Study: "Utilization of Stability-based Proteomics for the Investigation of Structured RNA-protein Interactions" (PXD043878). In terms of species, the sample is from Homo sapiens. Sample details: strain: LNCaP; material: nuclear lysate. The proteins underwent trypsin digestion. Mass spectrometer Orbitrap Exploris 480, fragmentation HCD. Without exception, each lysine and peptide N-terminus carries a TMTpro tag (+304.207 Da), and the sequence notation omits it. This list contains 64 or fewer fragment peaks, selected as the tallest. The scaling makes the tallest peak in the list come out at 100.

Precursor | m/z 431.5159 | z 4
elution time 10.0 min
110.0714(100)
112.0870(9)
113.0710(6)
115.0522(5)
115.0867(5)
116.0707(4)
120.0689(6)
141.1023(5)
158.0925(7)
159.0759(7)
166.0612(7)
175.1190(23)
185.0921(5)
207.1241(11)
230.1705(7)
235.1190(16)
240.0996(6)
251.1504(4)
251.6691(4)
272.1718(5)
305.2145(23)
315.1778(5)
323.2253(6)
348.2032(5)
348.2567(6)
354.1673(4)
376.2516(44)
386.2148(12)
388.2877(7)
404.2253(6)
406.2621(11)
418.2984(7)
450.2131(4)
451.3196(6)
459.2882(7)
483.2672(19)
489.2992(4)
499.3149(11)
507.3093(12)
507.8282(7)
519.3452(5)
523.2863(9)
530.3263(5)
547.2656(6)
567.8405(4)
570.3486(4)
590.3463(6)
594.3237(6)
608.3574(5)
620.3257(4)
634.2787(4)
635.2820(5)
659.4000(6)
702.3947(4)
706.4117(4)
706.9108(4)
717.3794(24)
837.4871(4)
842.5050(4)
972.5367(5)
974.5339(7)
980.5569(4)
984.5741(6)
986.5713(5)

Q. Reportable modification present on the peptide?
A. No, none to report.

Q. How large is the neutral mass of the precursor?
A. 1722.034 Da, obtained as 4 × (m/z − 1.00728).

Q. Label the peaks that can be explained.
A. y1 175.1190, y2 272.1718, y6^2+ 507.8282, y9^2+ 659.4000, b1 406.2621, b2 507.3093, b3 608.3574, y1-NH3 158.0925, y6-NH3^2+ 499.3149, b2-H2O 489.2992, b3-H2O 590.3463, Imm-R-NH3 112.0870, intact tag 305.2145

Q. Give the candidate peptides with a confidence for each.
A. TTTTPGRKPR (confidence 99%)

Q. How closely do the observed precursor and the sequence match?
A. m/z (calc) = 431.5172; error = -3.0 ppm.